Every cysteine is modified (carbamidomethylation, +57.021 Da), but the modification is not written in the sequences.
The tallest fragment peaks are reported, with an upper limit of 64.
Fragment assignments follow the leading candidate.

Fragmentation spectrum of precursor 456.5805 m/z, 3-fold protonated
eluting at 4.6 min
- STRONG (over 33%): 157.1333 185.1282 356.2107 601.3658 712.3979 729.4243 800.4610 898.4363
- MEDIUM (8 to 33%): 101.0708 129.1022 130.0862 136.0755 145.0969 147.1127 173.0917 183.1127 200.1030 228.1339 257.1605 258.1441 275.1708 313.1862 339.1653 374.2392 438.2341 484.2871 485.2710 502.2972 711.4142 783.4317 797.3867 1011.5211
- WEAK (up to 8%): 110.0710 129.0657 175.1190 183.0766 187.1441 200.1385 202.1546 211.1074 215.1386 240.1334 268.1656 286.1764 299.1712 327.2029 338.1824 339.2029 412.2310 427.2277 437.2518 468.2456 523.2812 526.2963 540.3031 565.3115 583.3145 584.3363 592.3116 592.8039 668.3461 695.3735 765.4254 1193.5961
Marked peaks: 101.0708 -> immonium Q, 110.0710 -> immonium H, 129.1022 -> y1-H2O, 130.0862 -> y1-NH3, 147.1127 -> y1, 157.1333 -> a2, 185.1282 -> b2, 257.1605 -> y2-H2O, 258.1441 -> y2-NH3, 268.1656 -> b3-H2O, 275.1708 -> y2, 286.1764 -> b3, 339.2029 -> b4-H2O, 412.2310 -> y3, 592.3116 -> y10++, 668.3461 -> y5, 797.3867 -> y6, 898.4363 -> y7, 1011.5211 -> y8
Ranking:
1. ALTALTEQQHQK (almost certain)
Matched intensity: 35%
Cleavages seen: 9 of 11
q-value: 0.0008
Stretches of unproven order: A1-L2

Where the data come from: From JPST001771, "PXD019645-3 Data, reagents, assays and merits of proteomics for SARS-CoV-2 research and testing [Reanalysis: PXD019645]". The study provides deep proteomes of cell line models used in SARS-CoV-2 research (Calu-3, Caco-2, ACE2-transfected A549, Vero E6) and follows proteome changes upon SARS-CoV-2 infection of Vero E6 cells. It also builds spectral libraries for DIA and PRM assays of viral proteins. Experimental condition: material: cells. Digestion of the proteins employed trypsin. Recorded on Orbitrap Fusion Lumos.